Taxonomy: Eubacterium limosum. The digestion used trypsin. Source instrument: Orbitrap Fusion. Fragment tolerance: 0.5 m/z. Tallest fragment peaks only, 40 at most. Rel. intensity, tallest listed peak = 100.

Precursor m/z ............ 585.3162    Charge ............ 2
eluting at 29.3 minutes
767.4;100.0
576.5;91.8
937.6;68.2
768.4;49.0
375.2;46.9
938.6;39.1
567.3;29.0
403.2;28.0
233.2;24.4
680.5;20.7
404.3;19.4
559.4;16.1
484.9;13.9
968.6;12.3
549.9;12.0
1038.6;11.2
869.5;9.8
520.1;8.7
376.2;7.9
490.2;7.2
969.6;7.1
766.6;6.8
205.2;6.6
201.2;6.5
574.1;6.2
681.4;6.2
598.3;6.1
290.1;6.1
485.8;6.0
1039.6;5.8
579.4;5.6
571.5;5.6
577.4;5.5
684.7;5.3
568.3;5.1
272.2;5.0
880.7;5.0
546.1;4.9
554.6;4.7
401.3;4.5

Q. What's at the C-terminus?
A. Residue: lysine (K).

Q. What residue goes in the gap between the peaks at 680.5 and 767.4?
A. Difference 86.9, in line with serine (S) (residue mass 87.0).

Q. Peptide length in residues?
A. Its length is 11 residues.

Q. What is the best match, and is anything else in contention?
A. {"MTGISLYSVAK": "99%"}

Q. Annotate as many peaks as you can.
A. {"404.3": "y4", "567.3": "y5", "680.5": "y6", "767.4": "y7", "880.7": "y8", "937.6": "y9", "1038.6": "y10", "520.1": "y10^2", "233.2": "b2", "290.1": "b3", "403.2": "b4", "490.2": "b5", "766.6": "b7", "201.2": "y2-NH3", "272.2": "b3-H2O", "205.2": "a2", "375.2": "a4", "576.5": "precursor-H2O^2", "568.3": "y5+i", "681.4": "y6+i", "768.4": "y7+i", "938.6": "y9+i", "1039.6": "y10+i"}